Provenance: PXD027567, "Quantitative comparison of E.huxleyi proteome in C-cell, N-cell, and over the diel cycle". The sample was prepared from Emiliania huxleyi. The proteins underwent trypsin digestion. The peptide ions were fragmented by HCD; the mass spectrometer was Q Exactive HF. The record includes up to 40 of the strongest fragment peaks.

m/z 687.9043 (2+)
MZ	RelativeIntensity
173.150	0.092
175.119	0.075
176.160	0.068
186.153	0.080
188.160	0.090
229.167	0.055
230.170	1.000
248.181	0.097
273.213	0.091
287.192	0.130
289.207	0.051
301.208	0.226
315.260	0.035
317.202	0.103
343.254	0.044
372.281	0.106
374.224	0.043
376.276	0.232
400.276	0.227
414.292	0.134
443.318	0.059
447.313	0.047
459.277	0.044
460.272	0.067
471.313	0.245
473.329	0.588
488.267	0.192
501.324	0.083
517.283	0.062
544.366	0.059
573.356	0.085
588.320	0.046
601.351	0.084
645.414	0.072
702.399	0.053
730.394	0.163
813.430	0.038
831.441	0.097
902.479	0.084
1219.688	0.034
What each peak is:
* 230.170 = tag ion
* 473.329 = y2
* 376.276 = y1
* 488.267 = b3
* 730.394 = b5
* 317.202 = b1
* 831.441 = b6
* 573.356 = a4
* 902.479 = b7
* 601.351 = b4
* 645.414 = y4
* 460.272 = a3
* 544.366 = y3
* 702.399 = a5
* 289.207 = a1
* 374.224 = b2
* 813.430 = b6-H2O
Call: [+229.1629]-SGNLETAPK[+229.1629] [firm]
PTMs: a TMT 6/10/11-plex tag on the N-terminus and a TMT 6/10/11-plex tag on K9
Elemental formula: C54[13C]8H105N13[15N]2O19
Calculated mass: 1373.7920 Da
Mass error: +1.5 ppm
Matched intensity: 58%
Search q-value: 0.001
Order not fixed by the main ion series: none